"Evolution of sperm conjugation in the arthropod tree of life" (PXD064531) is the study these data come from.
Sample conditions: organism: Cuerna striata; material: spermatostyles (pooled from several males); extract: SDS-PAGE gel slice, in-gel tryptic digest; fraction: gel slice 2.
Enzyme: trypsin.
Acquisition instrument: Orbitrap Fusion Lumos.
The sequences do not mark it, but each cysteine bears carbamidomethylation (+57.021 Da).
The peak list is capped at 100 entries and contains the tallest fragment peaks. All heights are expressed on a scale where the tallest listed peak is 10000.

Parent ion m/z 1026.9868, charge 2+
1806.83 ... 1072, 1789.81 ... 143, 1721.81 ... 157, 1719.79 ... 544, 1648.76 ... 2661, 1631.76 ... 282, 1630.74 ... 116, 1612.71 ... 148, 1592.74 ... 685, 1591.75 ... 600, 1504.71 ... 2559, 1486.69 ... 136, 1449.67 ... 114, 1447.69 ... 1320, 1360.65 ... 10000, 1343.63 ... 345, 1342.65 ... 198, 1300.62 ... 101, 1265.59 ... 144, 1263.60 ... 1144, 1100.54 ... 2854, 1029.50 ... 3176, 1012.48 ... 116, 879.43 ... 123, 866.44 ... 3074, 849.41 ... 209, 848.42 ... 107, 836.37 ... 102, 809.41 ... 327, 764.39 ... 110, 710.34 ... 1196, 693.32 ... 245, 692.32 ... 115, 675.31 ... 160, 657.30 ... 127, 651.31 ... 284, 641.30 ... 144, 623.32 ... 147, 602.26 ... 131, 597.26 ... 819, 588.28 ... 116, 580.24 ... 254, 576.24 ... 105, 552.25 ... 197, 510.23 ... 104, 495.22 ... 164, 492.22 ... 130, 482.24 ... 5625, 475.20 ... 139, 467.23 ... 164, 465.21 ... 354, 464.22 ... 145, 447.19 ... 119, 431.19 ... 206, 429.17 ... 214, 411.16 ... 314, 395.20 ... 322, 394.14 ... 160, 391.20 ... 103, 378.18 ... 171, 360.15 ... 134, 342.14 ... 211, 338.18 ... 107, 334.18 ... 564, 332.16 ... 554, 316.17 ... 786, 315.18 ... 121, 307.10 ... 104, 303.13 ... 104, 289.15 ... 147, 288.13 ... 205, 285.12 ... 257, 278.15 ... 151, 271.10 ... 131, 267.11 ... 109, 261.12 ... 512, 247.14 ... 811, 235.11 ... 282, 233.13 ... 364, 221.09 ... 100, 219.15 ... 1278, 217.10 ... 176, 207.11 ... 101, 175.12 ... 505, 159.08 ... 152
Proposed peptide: VFSAGSGSPYAYGVLDSGYR, near certain, 99%
PTMs: none
Calculated monoisotopic mass: 2051.9589 Da
Error: +0.1 ppm
Backbone bonds with an ion: 18 of 19
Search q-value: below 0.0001
Order taken from the database: V1-F2
Peak labels:
  1360.65 y12+
  482.24 y4+
  1029.50 y9+
  866.44 y8+
  1100.54 y10+
  1648.76 y16+
  1504.71 y14+
  1447.69 y13+
  219.15 a2+
  710.34 y6+
  1263.60 y11+
  1806.83 y18+
  597.26 y5+
  247.14 b2+
  316.17 b3-H2O+
  1592.74 y15+ iso1
  1591.75 y15+
  334.18 b3+
  332.16 internal PYA
  1719.79 y17+
  261.12 internal PY
  175.12 y1+
  233.13 internal PY-CO
  465.21 y4-NH3+
  1343.63 b14+
  809.41 y7+
  395.20 y3+
  651.31 internal PYAYGV
  235.11 internal FS
  580.24 y5-NH3+
  693.32 b8+
  849.41 y8-NH3+
  1342.65 y12-H2O+
  552.25 internal PYAYG
  217.10 internal FS-H2O
  378.18 y3-NH3+
  495.22 internal PYAY
  675.31 b8-H2O+
  159.08 internal SA
  464.22 y4-H2O+
  1789.81 y18-NH3+
  1486.69 y14-H2O+
  588.28 b7-H2O+
  1630.74 y16-H2O+
  1012.48 y9-NH3+
  848.42 y8-H2O+
  338.18 y2+
  303.13 internal SAGS
  391.20 internal AYGV
  207.11 internal FS-CO
  221.09 internal YG